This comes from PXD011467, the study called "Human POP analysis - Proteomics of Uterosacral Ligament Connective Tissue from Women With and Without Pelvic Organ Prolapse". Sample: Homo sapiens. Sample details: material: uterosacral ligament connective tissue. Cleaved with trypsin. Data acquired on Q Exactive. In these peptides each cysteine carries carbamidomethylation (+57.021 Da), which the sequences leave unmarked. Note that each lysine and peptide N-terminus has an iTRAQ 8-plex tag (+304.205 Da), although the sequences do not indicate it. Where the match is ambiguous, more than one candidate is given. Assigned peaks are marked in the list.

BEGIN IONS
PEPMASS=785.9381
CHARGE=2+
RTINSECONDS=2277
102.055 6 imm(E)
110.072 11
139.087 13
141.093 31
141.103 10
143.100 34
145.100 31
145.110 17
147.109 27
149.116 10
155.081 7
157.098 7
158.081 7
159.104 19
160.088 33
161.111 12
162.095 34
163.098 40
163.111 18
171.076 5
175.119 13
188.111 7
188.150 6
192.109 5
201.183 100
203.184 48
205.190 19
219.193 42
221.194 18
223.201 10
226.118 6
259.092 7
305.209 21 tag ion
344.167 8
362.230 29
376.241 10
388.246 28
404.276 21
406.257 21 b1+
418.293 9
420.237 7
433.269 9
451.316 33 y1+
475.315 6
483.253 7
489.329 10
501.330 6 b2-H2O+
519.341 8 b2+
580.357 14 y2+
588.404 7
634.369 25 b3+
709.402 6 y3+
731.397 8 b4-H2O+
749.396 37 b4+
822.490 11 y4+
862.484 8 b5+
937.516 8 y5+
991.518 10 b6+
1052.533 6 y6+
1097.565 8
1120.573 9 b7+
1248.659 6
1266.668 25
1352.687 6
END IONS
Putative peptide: TIDDLEEK - high
Calculated mass: 1569.8711 Da
Mass error: -6.0 ppm
Backbone bonds with an ion: 7 of 7
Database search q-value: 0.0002
Source protein: Tropomyosin alpha-4 chain (TPM4, P67936)
Taxon: Homo sapiens
Measured neutral mass: 1569.862 Da
Order not shown by the fragments: none